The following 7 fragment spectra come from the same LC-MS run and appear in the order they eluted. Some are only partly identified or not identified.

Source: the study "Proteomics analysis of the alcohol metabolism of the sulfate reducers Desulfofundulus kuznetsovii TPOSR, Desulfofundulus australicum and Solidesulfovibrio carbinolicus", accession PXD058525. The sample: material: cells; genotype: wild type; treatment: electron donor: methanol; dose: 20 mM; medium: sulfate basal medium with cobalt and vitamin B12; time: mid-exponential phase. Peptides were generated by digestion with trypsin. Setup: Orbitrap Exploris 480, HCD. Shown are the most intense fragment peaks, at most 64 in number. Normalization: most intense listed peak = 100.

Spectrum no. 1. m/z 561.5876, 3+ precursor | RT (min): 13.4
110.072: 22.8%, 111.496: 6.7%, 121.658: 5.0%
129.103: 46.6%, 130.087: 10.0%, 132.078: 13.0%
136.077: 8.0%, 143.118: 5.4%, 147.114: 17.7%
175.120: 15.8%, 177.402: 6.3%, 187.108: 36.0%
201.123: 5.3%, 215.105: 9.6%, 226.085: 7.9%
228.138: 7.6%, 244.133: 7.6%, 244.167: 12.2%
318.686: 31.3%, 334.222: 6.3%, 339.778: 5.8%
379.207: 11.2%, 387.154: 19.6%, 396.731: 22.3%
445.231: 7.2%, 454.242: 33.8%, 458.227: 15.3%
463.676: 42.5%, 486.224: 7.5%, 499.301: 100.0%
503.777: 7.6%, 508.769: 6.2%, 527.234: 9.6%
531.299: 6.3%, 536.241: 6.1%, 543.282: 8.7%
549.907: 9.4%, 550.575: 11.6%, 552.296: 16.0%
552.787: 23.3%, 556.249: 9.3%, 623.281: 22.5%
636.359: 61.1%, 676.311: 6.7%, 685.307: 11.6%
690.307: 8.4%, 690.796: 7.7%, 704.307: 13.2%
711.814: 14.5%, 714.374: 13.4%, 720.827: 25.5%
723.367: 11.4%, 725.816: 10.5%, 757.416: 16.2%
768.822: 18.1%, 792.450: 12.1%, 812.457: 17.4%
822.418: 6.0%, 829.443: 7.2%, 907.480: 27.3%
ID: NQAMEEGKPEAIAEK with a calcium ion in place of two protons (+37.947 Da); the site is not settled (prob. 40%)
Assignments:
y1: 147.114
y7: 757.416
y7++: 379.207
y12++: 685.307
y13++: 720.827
b8++: 463.676
b13++: 704.307
b14++: 768.822
y1-H2O: 129.103
y1-NH3: 130.087
y12-H2O++: 676.311
y13-H2O++: 711.814
b2-NH3: 226.085

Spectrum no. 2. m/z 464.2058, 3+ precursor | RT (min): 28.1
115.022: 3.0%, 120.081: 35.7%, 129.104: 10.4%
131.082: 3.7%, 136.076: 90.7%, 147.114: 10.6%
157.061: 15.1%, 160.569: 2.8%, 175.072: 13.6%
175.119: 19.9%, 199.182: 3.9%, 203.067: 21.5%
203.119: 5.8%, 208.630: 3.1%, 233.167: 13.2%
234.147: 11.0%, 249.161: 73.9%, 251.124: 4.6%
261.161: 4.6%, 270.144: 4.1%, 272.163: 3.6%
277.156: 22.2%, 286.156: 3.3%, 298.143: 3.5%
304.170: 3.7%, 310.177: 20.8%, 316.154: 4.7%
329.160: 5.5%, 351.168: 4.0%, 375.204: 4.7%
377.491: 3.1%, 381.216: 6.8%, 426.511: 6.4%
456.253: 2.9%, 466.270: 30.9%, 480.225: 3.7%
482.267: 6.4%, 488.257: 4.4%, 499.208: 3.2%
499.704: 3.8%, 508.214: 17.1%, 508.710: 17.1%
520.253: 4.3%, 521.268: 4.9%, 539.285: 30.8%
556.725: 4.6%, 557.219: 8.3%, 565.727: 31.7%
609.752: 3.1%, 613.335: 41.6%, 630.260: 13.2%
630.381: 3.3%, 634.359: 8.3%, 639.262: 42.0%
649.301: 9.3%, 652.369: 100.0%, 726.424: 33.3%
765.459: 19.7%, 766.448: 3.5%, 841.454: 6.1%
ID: no reliable match

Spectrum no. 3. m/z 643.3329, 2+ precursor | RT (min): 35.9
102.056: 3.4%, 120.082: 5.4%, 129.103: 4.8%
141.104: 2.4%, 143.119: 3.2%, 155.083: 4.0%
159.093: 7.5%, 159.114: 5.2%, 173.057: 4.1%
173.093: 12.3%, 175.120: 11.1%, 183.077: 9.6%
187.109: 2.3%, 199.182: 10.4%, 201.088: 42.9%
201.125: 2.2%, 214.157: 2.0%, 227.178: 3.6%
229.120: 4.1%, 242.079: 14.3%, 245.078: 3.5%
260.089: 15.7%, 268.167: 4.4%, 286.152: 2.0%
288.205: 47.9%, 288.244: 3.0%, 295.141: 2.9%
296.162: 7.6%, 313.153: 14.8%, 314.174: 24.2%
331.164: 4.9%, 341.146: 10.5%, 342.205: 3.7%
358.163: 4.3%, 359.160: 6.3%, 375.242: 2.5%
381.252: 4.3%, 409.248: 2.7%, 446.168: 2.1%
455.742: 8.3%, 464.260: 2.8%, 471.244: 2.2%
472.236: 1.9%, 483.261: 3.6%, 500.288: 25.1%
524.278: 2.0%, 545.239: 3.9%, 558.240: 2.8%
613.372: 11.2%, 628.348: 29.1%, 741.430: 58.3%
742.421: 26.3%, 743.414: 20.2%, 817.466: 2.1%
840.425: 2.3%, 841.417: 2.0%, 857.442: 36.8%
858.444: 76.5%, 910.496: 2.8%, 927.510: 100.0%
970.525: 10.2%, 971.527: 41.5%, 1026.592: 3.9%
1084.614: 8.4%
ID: GDSVWLD(-h2o)GVLSR (prob. 75%); GDSVWLDGVLS(-h2o)R (prob. 10%)
Same sequence; the site is what is uncertain.
From protein: inorganic diphosphatase (C3Y92_11915, A0A4P6HRG7)
Position in protein: 282-293
Assignments for the leading candidate:
y1: 175.120
y3: 375.242
y6: 628.348
y7: 741.430
y8: 927.510
y8++: 464.260
y9: 1026.592
b2: 173.057
b3: 260.089
b4: 359.160
b5: 545.239
y8-NH3: 910.496
y8-NH3++: 455.742
b3-H2O: 242.079
b4-H2O: 341.146
a4: 331.164
imm. W: 159.093

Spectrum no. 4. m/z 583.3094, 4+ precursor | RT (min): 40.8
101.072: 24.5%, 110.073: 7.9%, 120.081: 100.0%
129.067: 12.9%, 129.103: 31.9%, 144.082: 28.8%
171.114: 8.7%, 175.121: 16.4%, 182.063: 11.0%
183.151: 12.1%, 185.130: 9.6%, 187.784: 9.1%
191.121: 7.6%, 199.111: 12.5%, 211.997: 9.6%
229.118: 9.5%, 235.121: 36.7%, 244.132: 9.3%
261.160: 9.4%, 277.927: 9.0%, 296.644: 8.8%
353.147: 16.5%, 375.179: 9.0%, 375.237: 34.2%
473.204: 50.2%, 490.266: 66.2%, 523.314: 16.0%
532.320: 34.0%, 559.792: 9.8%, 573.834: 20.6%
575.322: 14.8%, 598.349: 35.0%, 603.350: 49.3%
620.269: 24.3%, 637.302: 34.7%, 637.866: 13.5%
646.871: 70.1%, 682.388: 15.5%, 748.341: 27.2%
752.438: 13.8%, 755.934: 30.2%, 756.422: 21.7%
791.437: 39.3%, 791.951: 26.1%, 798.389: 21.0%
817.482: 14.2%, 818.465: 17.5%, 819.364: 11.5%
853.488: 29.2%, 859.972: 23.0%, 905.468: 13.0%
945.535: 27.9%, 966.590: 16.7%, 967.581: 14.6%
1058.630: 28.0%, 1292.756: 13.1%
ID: KDNDFQAFAPHLQTLLDLSR with an M+1 precursor (prob. 99%)
Monoisotopic mass: 2328.1862 Da
From protein: Metal-dependent carboxypeptidase (C3Y92_08940, A0A4P6HLB2)
Position in protein: 124-143
Assignments:
y1: 175.121
y3: 375.237
y4: 490.266
y5: 603.350
y7: 817.482
y8: 945.535
y9: 1058.630
y10++: 598.349
y11: 1292.756
y11++: 646.871
y12++: 682.388
y13++: 755.934
y14++: 791.437
b2: 244.132
b4: 473.204
b5: 620.269
b6: 748.341
b7: 819.364
y11-H2O++: 637.866
b14-H2O++: 798.389
int. LD: 229.118
int. PH: 235.121
imm. Q: 101.072
imm. H: 110.073
imm. F: 120.081

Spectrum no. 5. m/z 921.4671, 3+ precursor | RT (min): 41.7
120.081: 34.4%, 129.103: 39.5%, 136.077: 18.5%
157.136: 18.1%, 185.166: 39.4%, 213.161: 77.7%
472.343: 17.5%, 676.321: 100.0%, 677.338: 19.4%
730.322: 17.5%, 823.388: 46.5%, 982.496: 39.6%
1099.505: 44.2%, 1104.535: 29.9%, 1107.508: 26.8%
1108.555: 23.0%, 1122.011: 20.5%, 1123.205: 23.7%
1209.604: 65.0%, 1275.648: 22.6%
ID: VIMPLEDPQRGDVIVFEFPEDTSK with an M+1 precursor (prob. 90%)
Monoisotopic mass: 2760.3680 Da
From protein: Signal peptidase I (lepB, A0A4P6HK74)
Position in protein: 68-91
Assignments:
y6: 676.321
y7: 823.388
y9: 1099.505
y17++: 982.496
y19++: 1104.535
y21++: 1209.604
b2: 213.161
y1-H2O: 129.103
a2: 185.166
imm. F: 120.081

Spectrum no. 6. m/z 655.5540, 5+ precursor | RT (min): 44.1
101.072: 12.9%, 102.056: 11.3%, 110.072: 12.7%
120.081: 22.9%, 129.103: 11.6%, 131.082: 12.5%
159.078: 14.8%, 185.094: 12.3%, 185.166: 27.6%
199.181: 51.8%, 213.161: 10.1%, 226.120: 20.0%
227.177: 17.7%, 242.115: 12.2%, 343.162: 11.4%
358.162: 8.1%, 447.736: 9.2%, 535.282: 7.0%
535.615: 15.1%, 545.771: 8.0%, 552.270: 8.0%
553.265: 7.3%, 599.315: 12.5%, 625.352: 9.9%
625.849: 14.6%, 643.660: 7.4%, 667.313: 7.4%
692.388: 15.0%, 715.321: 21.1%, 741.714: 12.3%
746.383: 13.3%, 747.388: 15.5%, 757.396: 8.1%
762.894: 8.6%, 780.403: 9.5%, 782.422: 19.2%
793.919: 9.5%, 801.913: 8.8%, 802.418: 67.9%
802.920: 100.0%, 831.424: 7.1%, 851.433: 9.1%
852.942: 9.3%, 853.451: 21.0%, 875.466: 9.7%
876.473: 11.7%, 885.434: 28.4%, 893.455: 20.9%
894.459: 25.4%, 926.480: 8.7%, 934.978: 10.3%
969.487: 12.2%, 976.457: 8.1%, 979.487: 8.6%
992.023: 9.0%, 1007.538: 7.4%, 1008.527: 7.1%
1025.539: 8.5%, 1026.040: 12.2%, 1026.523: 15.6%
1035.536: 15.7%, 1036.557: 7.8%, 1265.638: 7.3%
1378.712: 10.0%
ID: IILVDHSDLAQSLENLSKGELIGIYDH(ox)HK (prob. 20%); IILVDHSDLAQSLENLSKGELIGIYDHH(ox)K (prob. 20%)
Same sequence; the site is what is uncertain.
Assignments for the leading candidate:
y5: 715.321
y5++: 358.162
y7: 885.434
y16++: 934.978
b2: 227.177
b8: 893.455
y1-H2O: 129.103
y16-NH3++: 926.480
y18-H2O++: 1026.040
y18-NH3++: 1026.523
b8-H2O: 875.466
b19-H2O++: 1008.527
a2: 199.181
imm. Q: 101.072
imm. E: 102.056
imm. H: 110.072

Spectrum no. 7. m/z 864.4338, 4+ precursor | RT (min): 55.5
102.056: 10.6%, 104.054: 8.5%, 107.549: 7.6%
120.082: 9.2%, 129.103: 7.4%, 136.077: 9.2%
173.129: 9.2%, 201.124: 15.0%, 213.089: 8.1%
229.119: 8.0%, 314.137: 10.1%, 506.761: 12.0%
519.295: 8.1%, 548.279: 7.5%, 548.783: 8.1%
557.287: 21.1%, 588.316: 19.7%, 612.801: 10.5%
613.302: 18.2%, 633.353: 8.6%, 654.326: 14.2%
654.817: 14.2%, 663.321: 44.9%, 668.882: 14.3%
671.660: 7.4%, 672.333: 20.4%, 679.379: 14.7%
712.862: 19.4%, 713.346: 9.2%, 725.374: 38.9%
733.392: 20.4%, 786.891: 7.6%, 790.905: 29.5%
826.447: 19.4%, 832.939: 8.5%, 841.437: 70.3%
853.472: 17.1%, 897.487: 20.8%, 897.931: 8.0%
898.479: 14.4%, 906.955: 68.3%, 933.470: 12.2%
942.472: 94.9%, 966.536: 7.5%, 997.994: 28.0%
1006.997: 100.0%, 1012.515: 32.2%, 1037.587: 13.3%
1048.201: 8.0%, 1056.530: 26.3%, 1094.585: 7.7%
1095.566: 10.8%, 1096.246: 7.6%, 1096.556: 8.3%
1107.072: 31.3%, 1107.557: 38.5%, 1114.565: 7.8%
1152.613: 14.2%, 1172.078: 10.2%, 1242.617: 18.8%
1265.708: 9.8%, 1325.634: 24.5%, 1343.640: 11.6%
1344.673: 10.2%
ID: TIVHDLFAN(deam)TETVEAMTDEALDALKHGEVQR (prob. 98%)
Monoisotopic mass: 3453.6722 Da
Mass error: +9.8 ppm
From protein: YfdX protein (C3Y92_06060, A0A4P6HNT1)
Position in protein: 113-143
Assignments:
y5: 588.316
y6: 725.374
y7: 853.472
y8: 966.536
y9: 1037.587
y9++: 519.295
y10: 1152.613
y11: 1265.708
y11++: 633.353
y12++: 668.882
y13++: 733.392
y14++: 790.905
y15++: 841.437
y16++: 906.955
y17++: 942.472
y18++: 1006.997
y18+++: 671.660
y19++: 1056.530
y20++: 1107.072
b6: 679.379
b7: 826.447
b8: 897.487
b9: 1012.515
b9++: 506.761
b10++: 557.287
b11: 1242.617
b12: 1343.640
b12++: 672.333
y16-H2O++: 897.931
y17-H2O++: 933.470
y18-H2O++: 997.994
b5-H2O: 548.279
b10-H2O: 1095.566
b10-NH3: 1096.556
b10-NH3++: 548.783
b11-H2O++: 612.801
b11-NH3++: 613.302
b12-H2O: 1325.634
b12-H2O++: 663.321
b13-H2O++: 712.862
b13-NH3++: 713.346
int. TV-CO: 173.129
int. TV: 201.124
int. DL: 229.119
imm. E: 102.056
imm. M: 104.054
imm. F: 120.082